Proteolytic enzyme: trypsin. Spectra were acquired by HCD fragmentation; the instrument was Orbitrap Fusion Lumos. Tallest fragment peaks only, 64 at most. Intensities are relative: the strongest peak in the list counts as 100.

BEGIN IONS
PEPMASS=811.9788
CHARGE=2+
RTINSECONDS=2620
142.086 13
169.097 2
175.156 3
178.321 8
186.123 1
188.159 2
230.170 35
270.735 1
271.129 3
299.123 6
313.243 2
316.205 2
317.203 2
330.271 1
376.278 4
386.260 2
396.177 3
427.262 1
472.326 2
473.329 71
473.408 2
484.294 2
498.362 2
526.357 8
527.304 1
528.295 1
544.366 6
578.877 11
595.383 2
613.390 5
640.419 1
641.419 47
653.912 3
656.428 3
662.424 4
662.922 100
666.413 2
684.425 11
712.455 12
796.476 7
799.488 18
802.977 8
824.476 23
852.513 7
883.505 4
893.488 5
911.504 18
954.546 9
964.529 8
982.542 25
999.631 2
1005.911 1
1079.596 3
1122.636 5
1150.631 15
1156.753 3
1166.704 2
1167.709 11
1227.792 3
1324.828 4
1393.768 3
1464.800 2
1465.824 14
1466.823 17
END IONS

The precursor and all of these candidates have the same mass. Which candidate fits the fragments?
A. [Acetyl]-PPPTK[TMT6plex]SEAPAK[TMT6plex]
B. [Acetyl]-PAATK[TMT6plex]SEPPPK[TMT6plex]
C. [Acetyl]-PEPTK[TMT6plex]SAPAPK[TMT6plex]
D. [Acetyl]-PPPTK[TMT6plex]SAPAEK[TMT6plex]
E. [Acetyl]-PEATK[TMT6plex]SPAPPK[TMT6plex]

The peptide is [Acetyl]-PEPTK[TMT6plex]SAPAPK[TMT6plex] (C). Counting the matched b and y ions gives 3 for A, 5 for B, 13 for C, 1 for D and 5 for E.

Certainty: 0.99
Peak annotations: 376.278: y1, 473.329: y2, 544.366: y3, 641.419: y4, 712.455: y5, 799.488: y6, 1156.753: y7, 578.877: y7^2+, 824.476: b5, 911.504: b6, 982.542: b7, 1079.596: b8, 1150.631: b9, 526.357: y3-18, 893.488: b6-18, 964.529: b7-18, 796.476: a5, 883.505: a6, 954.546: a7, 1122.636: a9, 802.977: prec-18^2+, 169.097: internal-AP, 613.390: internal-K[TMT6plex]SAP, 230.170: whole tag